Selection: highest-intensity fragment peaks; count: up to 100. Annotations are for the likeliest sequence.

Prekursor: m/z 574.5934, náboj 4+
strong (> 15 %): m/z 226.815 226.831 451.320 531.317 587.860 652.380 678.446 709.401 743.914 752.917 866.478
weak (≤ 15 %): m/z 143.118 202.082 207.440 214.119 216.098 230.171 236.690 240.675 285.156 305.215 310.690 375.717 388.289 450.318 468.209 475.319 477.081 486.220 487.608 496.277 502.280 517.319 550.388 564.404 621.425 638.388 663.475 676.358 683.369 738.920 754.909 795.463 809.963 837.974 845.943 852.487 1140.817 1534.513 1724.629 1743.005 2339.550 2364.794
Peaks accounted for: 451.320 y1, 564.404 y2, 621.425 y3, 678.446 y4, 531.317 b6 2+, 587.860 b7 2+, 652.380 b8 2+, 709.401 b9 2+, 752.917 b10 2+, 502.280 b10 3+, 837.974 b12 2+, 866.478 b13 2+, 743.914 b10-H2O 2+, 202.082 internal NS, 305.215 cleaved tag
Top hit: TRELEK[TMTpro]LENSLGGIK[TMTpro]
Confidence: secure
Formula: C88[13C]14H177N23[15N]4O31
Monoisotopic mass: 2294.3455 Da
Matched intensity: 60%
Bond coverage: 9 of 14
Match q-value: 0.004

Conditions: The digestion used trypsin. The mass spectrometer was Orbitrap Fusion Lumos.